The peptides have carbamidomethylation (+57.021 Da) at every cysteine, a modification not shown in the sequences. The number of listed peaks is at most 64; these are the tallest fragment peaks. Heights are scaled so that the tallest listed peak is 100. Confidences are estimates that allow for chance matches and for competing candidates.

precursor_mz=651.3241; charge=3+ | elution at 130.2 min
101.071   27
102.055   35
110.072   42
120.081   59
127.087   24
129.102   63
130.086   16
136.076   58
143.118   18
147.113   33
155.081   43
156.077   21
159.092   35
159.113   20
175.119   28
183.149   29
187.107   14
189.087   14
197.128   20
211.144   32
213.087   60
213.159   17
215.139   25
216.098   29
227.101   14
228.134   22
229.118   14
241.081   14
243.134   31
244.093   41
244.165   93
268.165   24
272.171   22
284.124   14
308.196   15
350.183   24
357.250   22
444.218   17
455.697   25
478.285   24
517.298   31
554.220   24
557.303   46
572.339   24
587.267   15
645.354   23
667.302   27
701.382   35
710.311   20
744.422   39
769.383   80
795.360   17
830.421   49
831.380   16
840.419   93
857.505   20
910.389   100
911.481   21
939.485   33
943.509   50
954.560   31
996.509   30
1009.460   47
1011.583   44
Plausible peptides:
- AESHELQDVLEETNIPK [firm, 99%]
Formula: C83H134N22O32
Calculated monoisotopic mass: 1950.9535 Da
Error: -1.5 ppm
Share of listed intensity explained: 35%
Bonds covered: 11 of 16
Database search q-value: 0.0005
Protein match: Lon protease homolog, mitochondrial (LONP1, P36776)
Organism: Homo sapiens
Neutral mass: 1950.950 Da
Peptide ends: one end was not made by the enzyme
Residues whose order the peaks leave open: A1-E5, T13-N14
What each peak is: immonium Q 101.071, immonium E 102.055, immonium H 110.072, y1-H2O 129.102, y1-NH3 130.086, y1 147.113, y2 244.165, y3 357.250, b8++ 455.697, b5 554.220, y5 572.339, b6 667.302, y6 701.382, b7 795.360, y7 830.421, b8 910.389, y8 943.509, b9 1009.460

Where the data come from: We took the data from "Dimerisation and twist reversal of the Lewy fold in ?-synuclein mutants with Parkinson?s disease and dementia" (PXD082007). Species: Homo sapiens. Conditions of this sample: material: brain; extract: sarkosyl-insoluble fraction; clinical group: Parkinson's disease; method: label-free LC-MS/MS, Q Exactive Plus. Protease used: trypsin. Fragmentation was done with HCD.